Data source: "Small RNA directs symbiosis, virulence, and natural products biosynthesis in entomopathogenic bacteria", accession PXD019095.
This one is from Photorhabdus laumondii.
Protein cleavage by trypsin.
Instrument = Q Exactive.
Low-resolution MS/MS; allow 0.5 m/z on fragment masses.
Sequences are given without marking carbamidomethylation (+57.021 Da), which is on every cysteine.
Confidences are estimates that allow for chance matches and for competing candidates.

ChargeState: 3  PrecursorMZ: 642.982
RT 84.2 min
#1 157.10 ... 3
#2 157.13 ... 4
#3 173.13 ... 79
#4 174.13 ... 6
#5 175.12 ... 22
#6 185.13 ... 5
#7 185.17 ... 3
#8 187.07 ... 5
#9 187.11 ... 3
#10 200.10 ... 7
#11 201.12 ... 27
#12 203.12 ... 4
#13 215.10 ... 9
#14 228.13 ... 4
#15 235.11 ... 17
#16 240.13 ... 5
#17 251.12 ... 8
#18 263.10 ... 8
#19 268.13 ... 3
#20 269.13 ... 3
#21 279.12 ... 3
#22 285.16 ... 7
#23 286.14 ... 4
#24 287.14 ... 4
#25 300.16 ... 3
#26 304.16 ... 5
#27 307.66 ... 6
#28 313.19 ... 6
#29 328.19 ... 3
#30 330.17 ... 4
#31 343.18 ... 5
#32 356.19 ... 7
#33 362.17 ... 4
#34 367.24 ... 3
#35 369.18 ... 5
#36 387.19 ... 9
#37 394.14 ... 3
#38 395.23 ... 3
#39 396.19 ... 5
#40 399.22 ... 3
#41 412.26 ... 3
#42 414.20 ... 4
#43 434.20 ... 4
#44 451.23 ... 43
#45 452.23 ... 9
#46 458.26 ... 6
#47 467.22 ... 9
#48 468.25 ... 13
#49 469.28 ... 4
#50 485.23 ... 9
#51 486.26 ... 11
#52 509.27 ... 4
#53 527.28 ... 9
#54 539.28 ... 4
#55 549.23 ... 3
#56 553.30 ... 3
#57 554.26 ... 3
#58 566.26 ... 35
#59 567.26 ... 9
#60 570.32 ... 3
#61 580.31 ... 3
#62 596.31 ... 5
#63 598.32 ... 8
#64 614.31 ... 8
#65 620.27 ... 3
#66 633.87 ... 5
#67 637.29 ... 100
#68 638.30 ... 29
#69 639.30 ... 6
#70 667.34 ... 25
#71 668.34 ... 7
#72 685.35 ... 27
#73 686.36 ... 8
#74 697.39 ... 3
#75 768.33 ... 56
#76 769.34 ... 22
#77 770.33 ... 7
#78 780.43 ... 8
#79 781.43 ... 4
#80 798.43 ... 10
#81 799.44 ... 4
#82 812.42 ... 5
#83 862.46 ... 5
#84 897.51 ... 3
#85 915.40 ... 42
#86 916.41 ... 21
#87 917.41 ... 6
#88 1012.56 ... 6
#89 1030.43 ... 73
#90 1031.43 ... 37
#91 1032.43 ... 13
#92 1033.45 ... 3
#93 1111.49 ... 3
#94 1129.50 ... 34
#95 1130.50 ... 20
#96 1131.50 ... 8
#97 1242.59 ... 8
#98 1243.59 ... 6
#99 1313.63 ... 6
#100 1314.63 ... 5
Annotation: 175.12 y(1)+ +R; 304.16 y(2)+ +E; 451.23 y(3)+ +M(ox); 598.32 y(4)+ +F; 1242.59 y(10)+; 1313.63 y(11)+ +A; 614.31 b(5)+; 307.66 b(5)++; 685.35 b(6)+ +A; 343.18 b(6)++; 566.26 b(10)++; 812.42 b(14)++; 157.13 y(1)-H2O+; 287.14 y(2)-NH3+; 580.31 y(4)-H2O+; 596.31 b(5)-H2O+; 667.34 b(6)-H2O+; 637.29 parent-H2O+++; 452.23 y(3)+ M+1; 686.36 b(6)+ M+1; 1243.59 y(10)+ M+1; 1314.63 y(11)+ M+1
Top candidate: RNFVPAPNYAQAFM(ox)ER - 0.99
Taxon: Photorhabdus laumondii | Precursor neutral mass: 1925.924 Da